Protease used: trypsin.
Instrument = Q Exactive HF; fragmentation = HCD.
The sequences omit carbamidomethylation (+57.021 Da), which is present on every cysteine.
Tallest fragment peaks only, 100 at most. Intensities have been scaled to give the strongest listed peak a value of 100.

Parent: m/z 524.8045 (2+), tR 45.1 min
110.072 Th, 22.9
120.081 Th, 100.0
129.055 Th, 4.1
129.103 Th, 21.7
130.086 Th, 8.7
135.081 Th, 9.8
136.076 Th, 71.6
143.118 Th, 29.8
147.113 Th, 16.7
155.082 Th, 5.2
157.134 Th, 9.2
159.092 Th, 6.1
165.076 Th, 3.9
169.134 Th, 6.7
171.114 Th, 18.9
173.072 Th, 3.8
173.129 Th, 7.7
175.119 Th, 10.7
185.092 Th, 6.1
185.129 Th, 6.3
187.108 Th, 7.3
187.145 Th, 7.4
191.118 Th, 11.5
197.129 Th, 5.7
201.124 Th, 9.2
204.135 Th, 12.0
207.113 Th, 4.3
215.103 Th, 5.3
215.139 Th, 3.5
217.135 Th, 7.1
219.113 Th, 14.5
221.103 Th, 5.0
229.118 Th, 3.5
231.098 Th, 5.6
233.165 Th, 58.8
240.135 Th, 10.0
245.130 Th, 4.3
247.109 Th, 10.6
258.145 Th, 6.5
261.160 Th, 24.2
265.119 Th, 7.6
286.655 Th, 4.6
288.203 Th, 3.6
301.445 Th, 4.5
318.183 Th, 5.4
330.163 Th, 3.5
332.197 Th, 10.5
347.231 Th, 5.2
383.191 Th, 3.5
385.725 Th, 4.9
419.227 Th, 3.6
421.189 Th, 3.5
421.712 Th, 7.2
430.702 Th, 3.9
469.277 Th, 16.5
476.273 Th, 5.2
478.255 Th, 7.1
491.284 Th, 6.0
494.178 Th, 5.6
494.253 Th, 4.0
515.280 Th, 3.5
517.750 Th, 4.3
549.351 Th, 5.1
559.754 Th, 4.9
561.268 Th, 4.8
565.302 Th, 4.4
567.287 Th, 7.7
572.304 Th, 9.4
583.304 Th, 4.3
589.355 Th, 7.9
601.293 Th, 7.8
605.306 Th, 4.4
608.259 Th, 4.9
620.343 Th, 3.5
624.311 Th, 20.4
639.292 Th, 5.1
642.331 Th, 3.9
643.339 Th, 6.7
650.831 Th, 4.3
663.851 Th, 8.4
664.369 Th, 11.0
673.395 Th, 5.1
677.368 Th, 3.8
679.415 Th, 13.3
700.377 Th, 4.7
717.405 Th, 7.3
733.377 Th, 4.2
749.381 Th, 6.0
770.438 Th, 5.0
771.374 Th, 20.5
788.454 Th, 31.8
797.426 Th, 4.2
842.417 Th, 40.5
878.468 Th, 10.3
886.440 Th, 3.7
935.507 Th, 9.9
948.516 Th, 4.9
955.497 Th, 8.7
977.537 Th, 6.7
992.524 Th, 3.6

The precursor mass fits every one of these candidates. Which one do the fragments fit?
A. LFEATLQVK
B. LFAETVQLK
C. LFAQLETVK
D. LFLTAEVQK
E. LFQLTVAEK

LFAQLETVK, labeled C.

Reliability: 0.99
Assignments: 120.081 -> F immonium, 129.103 -> y_1-H2O, 130.086 -> y_1-NH3, 147.113 -> y_1, 233.165 -> a_2, 261.160 -> b_2, 332.197 -> b_3, 347.231 -> y_3, 385.725 -> y_7-H2O 2+, 476.273 -> y_4, 589.355 -> y_5, 700.377 -> y_6-NH3, 717.405 -> y_6, 770.438 -> y_7-H2O, 788.454 -> y_7, 935.507 -> y_8